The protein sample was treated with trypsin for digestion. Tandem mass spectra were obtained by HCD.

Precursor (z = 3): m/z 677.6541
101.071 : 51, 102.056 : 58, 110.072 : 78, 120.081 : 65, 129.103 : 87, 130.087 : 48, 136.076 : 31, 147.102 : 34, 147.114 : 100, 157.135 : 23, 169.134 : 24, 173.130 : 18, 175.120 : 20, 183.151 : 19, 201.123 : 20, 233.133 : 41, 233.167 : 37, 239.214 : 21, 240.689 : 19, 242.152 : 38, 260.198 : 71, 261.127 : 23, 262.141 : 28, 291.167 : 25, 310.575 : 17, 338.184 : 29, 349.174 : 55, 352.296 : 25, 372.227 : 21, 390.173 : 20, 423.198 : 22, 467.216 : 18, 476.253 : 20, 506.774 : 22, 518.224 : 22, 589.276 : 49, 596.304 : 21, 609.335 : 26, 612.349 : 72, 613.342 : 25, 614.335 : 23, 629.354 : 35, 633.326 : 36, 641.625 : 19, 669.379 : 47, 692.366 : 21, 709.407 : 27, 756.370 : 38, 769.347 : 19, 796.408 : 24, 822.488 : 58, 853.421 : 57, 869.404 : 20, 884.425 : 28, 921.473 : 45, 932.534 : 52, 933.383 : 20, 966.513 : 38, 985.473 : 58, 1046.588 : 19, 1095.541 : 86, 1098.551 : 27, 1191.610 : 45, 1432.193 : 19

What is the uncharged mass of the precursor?
The m/z less the proton mass (1.00728), all multiplied by 3, is 2029.940 Da.

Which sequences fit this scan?
M(ox)IEQASEQITQM(ox)FLSDK, confident

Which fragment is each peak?
147.114 y1, 262.141 y2, 349.174 y3, 609.335 y5, 756.370 y6, 884.425 y7, 985.473 y8, 1098.551 y9, 261.127 b2, 390.173 b3, 518.224 b4, 589.276 b5, 933.383 b8, 129.103 y1-H2O, 130.087 y1-NH3, 692.366 y6-CH4SO, 921.473 y8-CH4SO, 869.404 b8-CH4SO, 233.133 a2, 101.071 imm Q, 102.056 imm E, 120.081 imm F

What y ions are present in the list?
y1, y2, y3, y5, y6, y7, y8 and y9.

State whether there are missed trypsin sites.
There are none.

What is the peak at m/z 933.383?
What appears at m/z 933.383 is b8, namely the first 8 residues (MIEQASEQ), charge 1+.